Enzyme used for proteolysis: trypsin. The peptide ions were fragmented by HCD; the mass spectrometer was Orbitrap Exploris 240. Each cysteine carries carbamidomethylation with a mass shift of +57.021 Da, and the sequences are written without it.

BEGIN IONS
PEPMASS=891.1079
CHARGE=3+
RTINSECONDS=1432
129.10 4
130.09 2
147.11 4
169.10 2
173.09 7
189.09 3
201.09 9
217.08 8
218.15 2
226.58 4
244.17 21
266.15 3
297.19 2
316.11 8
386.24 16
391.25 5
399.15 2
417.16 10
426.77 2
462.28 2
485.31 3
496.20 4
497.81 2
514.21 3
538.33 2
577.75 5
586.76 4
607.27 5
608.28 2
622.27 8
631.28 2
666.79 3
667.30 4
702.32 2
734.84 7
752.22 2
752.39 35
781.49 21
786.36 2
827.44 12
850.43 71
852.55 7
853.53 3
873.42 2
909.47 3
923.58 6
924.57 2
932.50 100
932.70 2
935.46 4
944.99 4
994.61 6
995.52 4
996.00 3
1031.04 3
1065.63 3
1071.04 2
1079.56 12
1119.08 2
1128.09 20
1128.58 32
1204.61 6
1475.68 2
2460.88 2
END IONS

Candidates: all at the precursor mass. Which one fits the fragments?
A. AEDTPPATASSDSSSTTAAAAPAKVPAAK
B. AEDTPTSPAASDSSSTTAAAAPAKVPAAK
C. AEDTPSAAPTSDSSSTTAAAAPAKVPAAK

The answer is A. In terms of matched b and y ions, the counts are 23 for A, 19 for B and 19 for C.

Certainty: high
Peaks accounted for: y25++ 13C at 1128.58; y8 at 781.49; y25++ at 1128.09; y4 at 386.24; y24++ at 1079.56; b4 at 417.16; b2 at 201.09; b3 at 316.11; y9 at 852.55; a2 at 173.09; y10 at 923.58; y11 at 994.61; y8++ at 391.25; y1 at 147.11; y1-H2O at 129.10; y21++ at 944.99; b5-H2O at 496.20; y22++ at 995.52; y12 at 1065.63; y20++ at 909.47; y5 at 485.31; b5 at 514.21; y23++ at 1031.04; internal PPA at 266.15; y24-NH3++ at 1071.04; b4-H2O at 399.15; y9++ at 426.77; y25-H2O++ at 1119.08; y11++ at 497.81; y10++ at 462.28; y2 at 218.15; y1-NH3 at 130.09; internal PAK at 297.19